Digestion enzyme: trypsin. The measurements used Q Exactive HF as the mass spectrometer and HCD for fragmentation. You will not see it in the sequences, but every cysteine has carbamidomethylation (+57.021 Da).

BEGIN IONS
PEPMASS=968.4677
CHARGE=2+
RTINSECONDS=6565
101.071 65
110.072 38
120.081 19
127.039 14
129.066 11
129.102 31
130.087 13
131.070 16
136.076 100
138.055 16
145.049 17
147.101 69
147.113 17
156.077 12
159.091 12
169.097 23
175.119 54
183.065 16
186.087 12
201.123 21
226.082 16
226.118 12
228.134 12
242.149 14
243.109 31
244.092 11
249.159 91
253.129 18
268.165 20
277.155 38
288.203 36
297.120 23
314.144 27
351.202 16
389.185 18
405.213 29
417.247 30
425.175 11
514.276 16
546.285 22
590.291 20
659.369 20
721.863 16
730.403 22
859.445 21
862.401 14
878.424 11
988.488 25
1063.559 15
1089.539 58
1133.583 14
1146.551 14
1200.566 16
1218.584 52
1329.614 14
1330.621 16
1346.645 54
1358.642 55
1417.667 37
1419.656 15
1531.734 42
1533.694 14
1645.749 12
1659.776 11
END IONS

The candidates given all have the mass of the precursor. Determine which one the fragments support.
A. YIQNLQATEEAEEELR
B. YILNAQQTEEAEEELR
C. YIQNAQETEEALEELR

The answer is C. Count the b and y ions that match: 9 for A, 6 for B and 17 for C.

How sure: 0.99
Fragment assignments: 101.071 imm Q, 136.076 imm Y, 175.119 y1, 186.087 internal NA, 242.149 internal IQ, 243.109 internal QN, 249.159 a2, 277.155 b2, 288.203 y2, 314.144 internal QNA, 405.213 b3, 417.247 y3, 546.285 y4, 590.291 b5, 659.369 y5, 730.403 y6, 859.445 y7, 878.424 y15-17^2, 988.488 y8, 1089.539 y9, 1200.566 y10-18, 1218.584 y10, 1329.614 y11-17, 1330.621 y11-17+i, 1346.645 y11, 1417.667 y12, 1531.734 y13, 1659.776 y14